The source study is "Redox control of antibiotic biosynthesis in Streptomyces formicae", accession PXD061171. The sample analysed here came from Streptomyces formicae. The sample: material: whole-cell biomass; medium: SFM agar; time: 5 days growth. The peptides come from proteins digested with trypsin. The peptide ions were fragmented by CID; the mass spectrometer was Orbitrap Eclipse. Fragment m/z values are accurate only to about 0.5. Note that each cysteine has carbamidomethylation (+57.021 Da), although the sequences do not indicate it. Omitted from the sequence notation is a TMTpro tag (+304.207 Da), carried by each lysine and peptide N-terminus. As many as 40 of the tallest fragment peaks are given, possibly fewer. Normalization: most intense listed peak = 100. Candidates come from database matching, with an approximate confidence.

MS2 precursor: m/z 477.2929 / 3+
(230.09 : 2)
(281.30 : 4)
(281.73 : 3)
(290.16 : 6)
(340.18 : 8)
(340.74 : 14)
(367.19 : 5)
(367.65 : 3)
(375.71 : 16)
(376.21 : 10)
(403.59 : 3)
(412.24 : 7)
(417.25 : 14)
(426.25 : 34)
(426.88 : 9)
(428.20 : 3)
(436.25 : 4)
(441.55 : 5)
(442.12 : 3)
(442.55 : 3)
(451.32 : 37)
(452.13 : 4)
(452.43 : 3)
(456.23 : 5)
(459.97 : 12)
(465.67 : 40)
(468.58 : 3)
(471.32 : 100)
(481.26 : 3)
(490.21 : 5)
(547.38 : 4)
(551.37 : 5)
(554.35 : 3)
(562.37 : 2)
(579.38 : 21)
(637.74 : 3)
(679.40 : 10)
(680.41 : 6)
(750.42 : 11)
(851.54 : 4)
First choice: FVQATQK
Confidence: high
Could also be: nothing close
PTMs: only the fixed ones
Error: -1.2 ppm
Intensity explained: 62%
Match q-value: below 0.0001
Precursor neutral mass: 1428.857 Da
Order not shown by the fragments: F1-V2
Assignments:
precursor-H2O(3+) 471.32
y1 451.32
b5(2+) 426.25
y2 579.38
b4(2+) 375.71
b5-H2O(2+) 417.25
b4 750.42
b3 679.40
b3(2+) 340.18
y2(2+) 290.16
b2 551.37
b5 851.54
y1 13C 452.13
y2-NH3 562.37